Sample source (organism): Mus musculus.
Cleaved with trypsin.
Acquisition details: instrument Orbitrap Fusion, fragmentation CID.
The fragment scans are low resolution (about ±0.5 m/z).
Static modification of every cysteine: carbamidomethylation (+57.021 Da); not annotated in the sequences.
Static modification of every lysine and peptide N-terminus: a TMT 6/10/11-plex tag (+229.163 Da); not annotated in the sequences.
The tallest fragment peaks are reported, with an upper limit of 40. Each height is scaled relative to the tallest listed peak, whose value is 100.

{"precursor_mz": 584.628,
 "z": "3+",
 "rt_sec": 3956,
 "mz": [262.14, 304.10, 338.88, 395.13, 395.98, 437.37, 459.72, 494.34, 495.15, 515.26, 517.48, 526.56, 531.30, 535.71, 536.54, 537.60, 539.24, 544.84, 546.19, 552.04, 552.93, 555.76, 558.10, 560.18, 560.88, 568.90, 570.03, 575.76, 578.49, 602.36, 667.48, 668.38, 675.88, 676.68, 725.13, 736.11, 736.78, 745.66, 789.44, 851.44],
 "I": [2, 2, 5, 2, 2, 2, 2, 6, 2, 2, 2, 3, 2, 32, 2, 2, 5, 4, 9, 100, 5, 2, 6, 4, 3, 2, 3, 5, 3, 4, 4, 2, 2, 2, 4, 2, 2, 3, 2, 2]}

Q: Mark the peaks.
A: [(304.10, "y2+"), (539.24, "b3+"), (459.72, "b6++"), (494.34, "b7-H3PO4++"), (675.88, "b10-H3PO4++"), (552.04, "precursor-H3PO4+++")]

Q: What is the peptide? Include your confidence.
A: VPLHLES[Phospho]PHEER
Assignment confidence: near certain, 99%
Could also be: none